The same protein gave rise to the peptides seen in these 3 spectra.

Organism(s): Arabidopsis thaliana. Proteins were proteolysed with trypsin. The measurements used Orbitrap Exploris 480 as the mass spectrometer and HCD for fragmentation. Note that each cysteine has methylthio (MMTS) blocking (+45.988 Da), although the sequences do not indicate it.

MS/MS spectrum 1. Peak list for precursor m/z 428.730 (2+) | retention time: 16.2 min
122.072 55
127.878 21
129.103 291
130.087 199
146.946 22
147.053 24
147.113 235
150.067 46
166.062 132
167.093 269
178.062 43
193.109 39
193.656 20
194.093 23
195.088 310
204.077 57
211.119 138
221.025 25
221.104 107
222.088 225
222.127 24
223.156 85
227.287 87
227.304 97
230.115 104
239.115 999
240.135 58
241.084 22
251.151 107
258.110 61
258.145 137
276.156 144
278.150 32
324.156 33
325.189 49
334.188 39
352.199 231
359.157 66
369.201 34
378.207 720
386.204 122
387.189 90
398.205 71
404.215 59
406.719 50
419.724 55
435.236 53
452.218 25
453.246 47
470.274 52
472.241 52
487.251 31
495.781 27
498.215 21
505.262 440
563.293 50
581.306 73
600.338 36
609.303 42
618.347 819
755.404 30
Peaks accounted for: y1 +K (147.113), y2 +E (276.156), y3 +Q (404.215), y4 +T (505.262), y5 +I (618.347), y6 +H (755.404), y6^2 (378.207), b2 +TH (239.115), b3 +I (352.199), b4 +T (453.246), b5 +Q (581.306), y1-H2O (129.103), y1-NH3 (130.087), y2-H2O (258.145), y3-H2O (386.204), y3-NH3 (387.189), y4-H2O (487.251), y5-H2O (600.338), y6-H2O^2 (369.201), b2-H2O (221.104), b3-H2O (334.188), b4-H2O (435.236), b5-H2O (563.293), a2 (211.119), p-H2O^2 (419.724), int HI-CO (223.156), int TQ (230.115), int HI (251.151), int QE (258.110), int TQE (359.157), int ITQE (472.241)
ID: THITQEK - almost certain

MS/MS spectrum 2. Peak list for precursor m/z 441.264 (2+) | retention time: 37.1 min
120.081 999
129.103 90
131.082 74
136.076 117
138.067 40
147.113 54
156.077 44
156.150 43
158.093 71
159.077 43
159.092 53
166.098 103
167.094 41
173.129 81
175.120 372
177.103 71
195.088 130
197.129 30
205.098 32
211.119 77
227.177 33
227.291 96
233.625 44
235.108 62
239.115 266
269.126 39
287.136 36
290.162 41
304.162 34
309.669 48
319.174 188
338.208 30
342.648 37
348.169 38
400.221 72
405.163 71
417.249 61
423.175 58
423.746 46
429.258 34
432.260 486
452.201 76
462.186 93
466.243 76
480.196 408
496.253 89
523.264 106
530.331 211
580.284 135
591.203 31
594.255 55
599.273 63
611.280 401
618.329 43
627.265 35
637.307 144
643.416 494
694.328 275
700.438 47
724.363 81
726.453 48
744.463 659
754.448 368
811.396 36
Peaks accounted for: y1 +R (175.120), y2 +E (304.162), y3 +L (417.249), y4 +L (530.331), y5 +I (643.416), y6 +T (744.463), b2 +HT (239.115), y1-NH3 (158.093), y2-NH3 (287.136), y3-NH3 (400.221), y6-H2O (726.453), a2 (211.119), p-H2O^2 (432.260)
ID: HTILLER - almost certain

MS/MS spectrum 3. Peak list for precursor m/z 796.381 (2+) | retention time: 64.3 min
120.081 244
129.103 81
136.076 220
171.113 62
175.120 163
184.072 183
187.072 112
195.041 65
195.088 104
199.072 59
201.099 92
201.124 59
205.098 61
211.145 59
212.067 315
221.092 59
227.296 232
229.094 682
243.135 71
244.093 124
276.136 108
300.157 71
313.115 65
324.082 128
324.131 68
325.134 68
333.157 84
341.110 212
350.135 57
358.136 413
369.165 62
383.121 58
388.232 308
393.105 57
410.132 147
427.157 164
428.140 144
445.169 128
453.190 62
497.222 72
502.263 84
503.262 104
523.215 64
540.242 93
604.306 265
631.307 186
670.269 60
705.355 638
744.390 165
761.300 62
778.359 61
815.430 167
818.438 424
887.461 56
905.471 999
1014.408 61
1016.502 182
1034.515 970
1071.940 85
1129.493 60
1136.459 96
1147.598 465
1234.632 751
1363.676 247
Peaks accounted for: y1 +R (175.120), y3 +NV (388.232), y4 +D (503.262), y5 +T (604.306), y6 +T (705.355), y7 +L (818.438), y8 +S (905.471), y9 +E (1034.515), y10 +L (1147.598), y11 +S (1234.632), y12 +E (1363.676), b2 +NN (229.094), b3 +E (358.136), b4 +S (445.169), y8-H2O (887.461), y9-H2O (1016.502), b2-NH3 (212.067), b3-NH3 (341.110), b4-H2O (427.157), b4-NH3 (428.140), b5-H2O (540.242), b6-NH3 (670.269), a2 (201.099), int SL (201.124), int LE (243.135), int NE (244.093)
ID: NNESLESLTTDNVR - almost certain

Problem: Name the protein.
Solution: DEAD-box ATP-dependent RNA helicase 39 (RH39, Q56X76).

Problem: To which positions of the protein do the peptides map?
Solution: HTILLER (68-74), NNESLESLTTDNVR (492-505), THITQEK (511-517).

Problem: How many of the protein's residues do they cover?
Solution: 28 of 621 residues, which is 5%.